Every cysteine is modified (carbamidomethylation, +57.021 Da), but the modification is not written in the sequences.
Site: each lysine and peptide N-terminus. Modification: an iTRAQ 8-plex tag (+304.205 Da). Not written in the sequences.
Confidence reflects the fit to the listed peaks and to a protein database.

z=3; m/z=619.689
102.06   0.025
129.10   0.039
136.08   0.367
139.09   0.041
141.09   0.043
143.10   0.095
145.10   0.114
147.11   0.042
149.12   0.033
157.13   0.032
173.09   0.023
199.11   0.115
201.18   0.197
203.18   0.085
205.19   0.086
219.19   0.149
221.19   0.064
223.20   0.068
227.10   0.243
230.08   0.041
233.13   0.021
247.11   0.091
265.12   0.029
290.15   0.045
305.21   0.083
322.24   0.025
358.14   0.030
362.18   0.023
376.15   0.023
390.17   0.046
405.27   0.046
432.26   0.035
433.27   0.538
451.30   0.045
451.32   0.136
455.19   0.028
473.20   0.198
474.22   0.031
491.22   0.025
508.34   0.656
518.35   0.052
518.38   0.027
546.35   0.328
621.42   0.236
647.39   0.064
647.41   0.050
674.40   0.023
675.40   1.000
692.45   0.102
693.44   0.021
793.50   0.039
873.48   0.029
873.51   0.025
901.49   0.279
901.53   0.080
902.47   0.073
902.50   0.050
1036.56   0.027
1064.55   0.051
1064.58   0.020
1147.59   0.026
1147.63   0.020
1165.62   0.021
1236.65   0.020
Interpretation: QLEPEYTALGK 99%
Mods: only the fixed ones
Elemental formula: C70[13C]14H137N19[15N]2O25
Calculated monoisotopic mass: 1856.0505 Da
Intensity explained: 66%
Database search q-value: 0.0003
Protein: Protein disulfide-isomerase (PDIA4, A0ABI8A4T8)
Protein positions: 710-720
Taxon: Felis catus
Measured neutral mass: 1856.045 Da
Fragment annotation: 451.32 [y1], 508.34 [y2], 621.42 [y3], 692.45 [y4], 793.50 [y5], 433.27 [b1], 546.35 [b2], 675.40 [b3], 901.49 [b5], 1064.55 [b6], 1165.62 [b7], 1236.65 [b8], 1147.59 [b7-H2O], 405.27 [a1], 518.35 [a2], 647.39 [a3], 1036.56 [a6], 173.09 [internal TA], 199.11 [internal EP-CO], 227.10 [internal EP], 136.08 [imm(Y)], 305.21 [tag ion]

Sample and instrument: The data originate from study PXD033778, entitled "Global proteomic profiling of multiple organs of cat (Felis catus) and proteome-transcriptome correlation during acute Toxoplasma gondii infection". The analysed material came from Felis catus. Sample conditions: time: 7 days post-infection. Protease used: trypsin. Instrument of acquisition: TripleTOF 5600.